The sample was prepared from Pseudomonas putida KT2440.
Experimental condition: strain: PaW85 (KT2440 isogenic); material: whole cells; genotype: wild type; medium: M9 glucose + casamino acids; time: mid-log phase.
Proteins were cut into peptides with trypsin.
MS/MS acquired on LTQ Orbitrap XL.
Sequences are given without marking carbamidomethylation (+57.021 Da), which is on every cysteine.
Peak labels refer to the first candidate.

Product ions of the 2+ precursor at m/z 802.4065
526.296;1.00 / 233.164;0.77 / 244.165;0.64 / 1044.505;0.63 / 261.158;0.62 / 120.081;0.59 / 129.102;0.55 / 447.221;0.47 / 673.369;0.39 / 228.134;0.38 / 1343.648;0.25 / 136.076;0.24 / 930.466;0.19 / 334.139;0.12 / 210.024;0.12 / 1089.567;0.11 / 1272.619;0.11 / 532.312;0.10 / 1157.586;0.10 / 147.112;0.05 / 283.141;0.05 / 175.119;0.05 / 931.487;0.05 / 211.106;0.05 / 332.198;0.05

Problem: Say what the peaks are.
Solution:
| m/z | ion |
|---|---|
| 526.30 | y_5 |
| 233.16 | a_2 |
| 244.17 | y_2 |
| 1044.51 | y_9 |
| 261.16 | b_2 |
| 120.08 | immonium F |
| 129.10 | y_1-H2O |
| 447.22 | b_4 |
| 673.37 | y_6 |
| 228.13 | internal-IN |
| 1343.65 | y_12 |
| 930.47 | y_8 |
| 334.14 | internal-FAD |
| 1272.62 | y_11 |
| 1157.59 | y_10 |
| 147.11 | y_1 |
| 283.14 | internal-PAN |
| 332.20 | b_3 |

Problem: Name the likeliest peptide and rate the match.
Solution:
* LFADINQEFPANPK, probability 99%

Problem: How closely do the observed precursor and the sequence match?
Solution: The mass error is -3.6 ppm, as the calculated m/z is 802.4094.

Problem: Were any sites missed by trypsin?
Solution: No missed cleavages.

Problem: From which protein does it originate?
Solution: Iron(III) iron ABC transporter, periplasmic iron-binding protein (fbpA, Q88CI5), residues 280 to 293.